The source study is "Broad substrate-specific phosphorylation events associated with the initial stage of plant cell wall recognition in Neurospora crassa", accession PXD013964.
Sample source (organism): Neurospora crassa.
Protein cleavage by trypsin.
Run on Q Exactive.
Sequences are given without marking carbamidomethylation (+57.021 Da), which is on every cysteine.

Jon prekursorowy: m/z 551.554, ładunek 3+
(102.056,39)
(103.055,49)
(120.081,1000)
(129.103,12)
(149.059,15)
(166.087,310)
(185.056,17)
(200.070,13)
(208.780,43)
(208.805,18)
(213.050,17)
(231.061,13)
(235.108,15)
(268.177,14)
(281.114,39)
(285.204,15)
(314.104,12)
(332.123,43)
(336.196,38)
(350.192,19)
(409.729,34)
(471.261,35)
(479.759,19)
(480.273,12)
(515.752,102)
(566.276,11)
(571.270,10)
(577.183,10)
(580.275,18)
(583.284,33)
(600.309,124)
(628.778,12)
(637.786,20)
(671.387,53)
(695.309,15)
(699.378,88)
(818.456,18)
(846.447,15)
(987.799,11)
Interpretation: KRGEEVFS[Phospho]DEDDF
Conf.: 0.99
Lower-ranked matches: none found
Formula: C67H98N17O30P
Monoisotopic mass: 1651.6403 Da
Bond coverage: 7 of 12
Species: Neurospora crassa
Order taken from the database: K1-R2, G3-E4, S8-D11
Fragment ions:
y1 166.087
y2 281.114
b2 285.204
b4 471.261
b5 600.309
b6 699.378
b6 2+ 350.192
b7 846.447
b2-NH3 268.177
b5-NH3 583.284
b9-H3PO4 2+ 515.752
b10-H3PO4 2+ 580.275
b11-H3PO4 2+ 637.786
b12-H3PO4 2+ 695.309
a6 671.387
a7 818.456
int. DD 231.061
Imm-E 102.056
Imm-F 120.081